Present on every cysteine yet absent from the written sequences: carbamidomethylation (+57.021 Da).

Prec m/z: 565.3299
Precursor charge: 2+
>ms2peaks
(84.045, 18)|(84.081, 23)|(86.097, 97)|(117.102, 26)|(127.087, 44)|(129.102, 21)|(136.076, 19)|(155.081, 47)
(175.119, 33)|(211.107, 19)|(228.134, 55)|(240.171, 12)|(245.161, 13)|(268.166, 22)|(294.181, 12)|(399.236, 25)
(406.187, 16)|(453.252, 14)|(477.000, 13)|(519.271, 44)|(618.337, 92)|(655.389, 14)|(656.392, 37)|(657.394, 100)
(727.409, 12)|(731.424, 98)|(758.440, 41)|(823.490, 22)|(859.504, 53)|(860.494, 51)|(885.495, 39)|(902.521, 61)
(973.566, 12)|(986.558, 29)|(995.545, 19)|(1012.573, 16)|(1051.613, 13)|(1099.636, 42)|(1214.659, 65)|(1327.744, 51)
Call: VQK(+43.01)IVLCAR
Certainty: 90%
Chemical formula: C48H88N16O13S; Calculated monoisotopic mass: 1128.6437 Da; Mass error: +1.3 ppm; Protein: Phosphate acetyltransferase (pta, Q9I5A5); Protein positions: 243-251; Species: Pseudomonas aeruginosa; Residues whose order the peaks leave open: V1-Q2, C7-A8
Fragment assignments: 84.045 is imm(Q-NH3); 86.097 is imm(L/I); 175.119 is y1; 211.107 is b2-NH3; 228.134 is b2; 399.236 is b3; 406.187 is y3; 519.271 is y4; 618.337 is y5; 731.424 is y6; 885.495 is y7-NH3; 902.521 is y7

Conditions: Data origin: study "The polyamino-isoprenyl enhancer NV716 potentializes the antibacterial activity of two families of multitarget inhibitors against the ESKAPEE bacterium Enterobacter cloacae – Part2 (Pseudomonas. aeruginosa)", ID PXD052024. Material from Pseudomonas aeruginosa BWHPSA046 was analysed. The protein sample was treated with trypsin for digestion. The mass spectrometer was Q Exactive Plus. These are deconvoluted peaks, so an ion of higher charge, the precursor included, can appear at its 1+ m/z.